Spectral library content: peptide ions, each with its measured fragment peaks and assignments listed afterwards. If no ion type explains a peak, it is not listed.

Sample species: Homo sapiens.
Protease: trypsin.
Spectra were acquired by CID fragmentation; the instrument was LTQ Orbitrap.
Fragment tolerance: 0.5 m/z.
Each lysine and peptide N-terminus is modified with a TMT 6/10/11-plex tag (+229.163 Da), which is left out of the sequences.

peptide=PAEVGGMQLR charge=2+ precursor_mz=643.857
271.12 | 6 y2-17; 288.23 | 5 y2; 370.26 | 13 a2; 398.23 | 23 b2; 416.18 | 6 y3; 499.22 | 12 a3; 527.22 | 91 b3; 528.29 | 10 b3 iso1
604.30 | 11 y5; 626.17 | 46 b4; 627.32 | 10 b4 iso1; 634.87 | 62 precursor-18(2+); 661.30 | 43 y6; 662.30 | 9 y6 iso1; 683.37 | 19 b5; 740.43 | 56 b6
760.48 | 100 y7; 871.26 | 31 b7; 872.11 | 11 b7 iso1; 889.46 | 38 y8; 960.41 | 20 y9; 999.43 | 57 b8; 1000.43 | 11 b8 iso1; 1112.52 | 39 b9
1113.55 | 7 b9 iso1
Assignment confidence: firm

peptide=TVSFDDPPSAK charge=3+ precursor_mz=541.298
316.27 | 11 y4(2+); 355.82 | 34 y5-18(2+); 364.81 | 100 y5(2+); 376.17 | 17 y1; 377.20 | 3 y1 iso1; 422.30 | 10 y6(2+); 447.34 | 8 y2; 448.35 | 2 y2 iso1
487.24 | 3 b7-18(2+); 496.35 | 43 b7(2+); 534.16 | 5 y3; 535.22 | 18 precursor-18(3+); 579.44 | 4 b9-18(2+); 588.40 | 9 b9(2+); 613.31 | 4 y4-18; 614.91 | 31 b10-18(2+)
623.79 | 5 b10(2+); 631.37 | 30 y4; 632.43 | 8 y4 iso1; 728.38 | 2 y5; 779.31 | 7 b5; 780.47 | 2 b5 iso1; 894.35 | 53 b6; 895.46 | 25 b6 iso1
991.42 | 4 b7; 992.37 | 2 b7 iso1
Assignment confidence: firm

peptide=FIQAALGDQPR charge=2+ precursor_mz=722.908
272.18 | 2 y2; 349.15 | 8 a1; 377.12 | 21 b1; 382.07 | 5 y3-18; 383.14 | 15 y3-17; 400.13 | 45 y3; 401.11 | 7 y3 iso1; 462.17 | 3 a2
490.16 | 15 b2; 491.19 | 3 b2 iso1; 572.10 | 9 y5; 618.25 | 19 b3; 619.43 | 3 b3 iso1; 685.29 | 8 y6; 689.28 | 19 b4; 713.94 | 12 precursor-18(2+)
756.22 | 6 y7; 760.45 | 17 b5; 827.30 | 15 y8; 828.19 | 7 y8 iso1; 873.49 | 21 b6; 874.49 | 4 b6 iso1; 937.42 | 4 y9-18; 938.28 | 4 y9-17
955.36 | 18 y9; 956.26 | 5 y9 iso1; 1045.48 | 100 b8; 1046.64 | 23 b8 iso1; 1068.50 | 14 y10; 1069.40 | 8 y10 iso1; 1173.69 | 13 b9; 1174.51 | 5 b9 iso1
Assignment confidence: firm

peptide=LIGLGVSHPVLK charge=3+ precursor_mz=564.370
343.43 | 16 y4(2+) or b1; 376.25 | 10 y1; 377.31 | 2 y1 iso1; 411.69 | 3 y5(2+); 426.42 | 2 b7-18(2+); 435.32 | 3 b7(2+); 455.23 | 2 y6(2+); 489.63 | 46 y2
494.91 | 30 b8-18(2+); 503.97 | 26 b8(2+); 552.33 | 3 b9(2+); 588.27 | 9 y3; 589.44 | 2 y3 iso1; 602.02 | 9 b10(2+); 626.47 | 3 b4; 627.52 | 1 b4 iso1
658.47 | 5 b11(2+); 683.38 | 7 b5; 685.65 | 100 y4; 782.53 | 13 b6; 783.56 | 4 b6 iso1; 869.53 | 24 b7; 870.65 | 10 b7 iso1; 988.55 | 3 b8-18
1006.58 | 6 b8; 1007.65 | 3 b8 iso1
Assignment confidence: firm

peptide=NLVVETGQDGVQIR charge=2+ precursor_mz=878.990
344.08 | 20 b1; 429.22 | 14 a2; 457.28 | 29 b2; 556.34 | 49 b3; 572.32 | 100 y5; 573.30 | 10 y5 iso1; 627.52 | 6 a4; 655.37 | 24 b4
656.23 | 5 b4 iso1; 784.47 | 44 b5; 870.06 | 52 precursor-18(2+); 872.39 | 6 y8; 885.61 | 9 b6; 973.48 | 32 y9; 1070.50 | 8 b8; 1084.54 | 13 y10-18
1102.48 | 33 y10; 1184.67 | 7 y11-17; 1185.72 | 92 b9; 1201.60 | 59 y11; 1202.57 | 11 y11 iso1; 1242.56 | 5 b10; 1300.71 | 28 y12; 1301.69 | 5 y12 iso1
1341.61 | 8 b11; 1413.81 | 18 y13; 1582.77 | 9 b13
Assignment confidence: firm